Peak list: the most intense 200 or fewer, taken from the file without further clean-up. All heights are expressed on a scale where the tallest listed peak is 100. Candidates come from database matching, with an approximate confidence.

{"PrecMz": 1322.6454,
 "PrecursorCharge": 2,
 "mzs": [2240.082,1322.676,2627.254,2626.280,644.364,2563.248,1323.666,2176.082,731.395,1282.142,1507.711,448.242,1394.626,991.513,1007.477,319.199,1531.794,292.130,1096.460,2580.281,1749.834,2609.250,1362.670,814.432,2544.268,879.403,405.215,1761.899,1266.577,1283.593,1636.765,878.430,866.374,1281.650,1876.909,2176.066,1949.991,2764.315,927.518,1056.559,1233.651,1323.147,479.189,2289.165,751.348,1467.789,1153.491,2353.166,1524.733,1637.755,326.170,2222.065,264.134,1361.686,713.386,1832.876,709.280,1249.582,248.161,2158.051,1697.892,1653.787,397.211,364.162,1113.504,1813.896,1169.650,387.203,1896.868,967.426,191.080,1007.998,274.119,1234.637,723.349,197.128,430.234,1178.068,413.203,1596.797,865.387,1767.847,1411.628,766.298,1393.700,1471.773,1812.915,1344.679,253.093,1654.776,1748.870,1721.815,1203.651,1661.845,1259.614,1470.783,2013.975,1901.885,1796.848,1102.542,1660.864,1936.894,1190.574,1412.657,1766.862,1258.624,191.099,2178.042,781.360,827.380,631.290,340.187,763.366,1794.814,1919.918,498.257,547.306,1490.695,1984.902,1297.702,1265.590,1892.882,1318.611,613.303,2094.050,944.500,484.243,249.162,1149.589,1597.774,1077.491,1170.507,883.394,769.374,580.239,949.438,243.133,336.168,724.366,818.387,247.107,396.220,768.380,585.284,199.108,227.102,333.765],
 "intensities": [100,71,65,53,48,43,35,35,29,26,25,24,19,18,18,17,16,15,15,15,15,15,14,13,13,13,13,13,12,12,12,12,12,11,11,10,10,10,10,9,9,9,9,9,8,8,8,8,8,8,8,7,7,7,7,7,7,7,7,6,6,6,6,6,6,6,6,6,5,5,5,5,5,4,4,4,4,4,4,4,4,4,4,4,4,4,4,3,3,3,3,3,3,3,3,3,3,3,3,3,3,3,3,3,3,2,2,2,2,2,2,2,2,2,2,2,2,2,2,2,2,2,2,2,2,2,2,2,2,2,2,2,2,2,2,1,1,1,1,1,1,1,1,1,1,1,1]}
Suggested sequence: QYLPEHDTEGLQIEIM(+15.99)SPVEATK
Conf.: firm, 99%
Modifications: oxidation on M16 | Molecular formula: C115H182N28O41S | Calculated mass: 2643.2738 Da | Precursor mass error: +0.9 ppm | Bond coverage: 21 of 22 | Measured neutral mass: 2643.276 Da | Order taken from the database: P4-E5
Fragment ions: internal PV = 197.13 | internal PE-CO = 199.11 | internal PE = 227.10 | internal IE = 243.13 | y2 = 248.16 | y2+i = 249.16 | internal HD = 253.09 | a2 = 264.13 | b2-H2O = 274.12 | b2 = 292.13 | y3 = 319.20 | internal PVE = 326.17 | internal LPE = 340.19 | internal PEH = 364.16 | b3-H2O = 387.20 | internal PVEA = 397.21 | b3 = 405.22 | internal SPVE = 413.20 | y4-H2O = 430.23 | y4 = 448.24 | internal PEHD = 479.19 | internal PVEAT = 498.26 | y5 = 547.31 | internal PEHDT = 580.24 | b5-H2O = 613.30 | y6 = 644.36 | internal PEHDTE = 709.28 | y7-H2O = 713.39 | y7 = 731.40 | b6-NH3 = 751.35 | b6 = 768.38 | y8-CH4SO = 814.43 | b14-H2O^2 = 818.39 | b14^2 = 827.38 | b7-H2O = 865.39 | b7-NH3 = 866.37 | y8 = 878.43 | b7 = 883.39 | y9-CH4SO = 927.52 | b8-NH3 = 967.43 | y9 = 991.51 | y10-CH4SO = 1056.56 | b9-NH3 = 1096.46 | y10-H2O = 1102.54 | b9 = 1113.50 | b10-NH3 = 1153.49 | y11-CH4SO = 1169.65 | b10 = 1170.51 | b21-NH3^2 = 1190.57 | y11 = 1233.65 | b22^2 = 1249.58 | y22^2 = 1258.62 | b11-H2O = 1265.59 | b11-NH3 = 1266.58 | b11 = 1283.59 | y12-CH4SO = 1297.70 | y12-NH3 = 1344.68 | y12 = 1361.69 | b12-NH3 = 1394.63 | b13-NH3 = 1507.71 | b13 = 1524.73 | y14 = 1531.79 | b14-NH3 = 1636.77 | b14-NH3+i = 1637.76 | b14 = 1653.79 | y15 = 1660.86 | y16-CH4SO = 1697.89 | b15-H2O = 1748.87 | b15-NH3 = 1749.83 | y16 = 1761.90 | b15 = 1766.86 | y17-CH4SO = 1812.92 | y17 = 1876.91 | b16-NH3 = 1896.87 | y18-CH4SO = 1949.99 | y18 = 2013.98 | y20-CH4SO = 2176.08 | y20-H2O = 2222.07 | y20 = 2240.08 | y21-CH4SO = 2289.17 | y21 = 2353.17

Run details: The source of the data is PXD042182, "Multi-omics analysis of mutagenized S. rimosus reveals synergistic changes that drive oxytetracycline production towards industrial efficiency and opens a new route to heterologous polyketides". The sample was prepared from Streptomyces rimosus subsp. rimosus. The sample: material: cells. The enzyme used for digestion was trypsin. Spectra from Q Exactive HF. Multiply charged fragments may be listed at their singly charged m/z, since the data were charge-deconvoluted.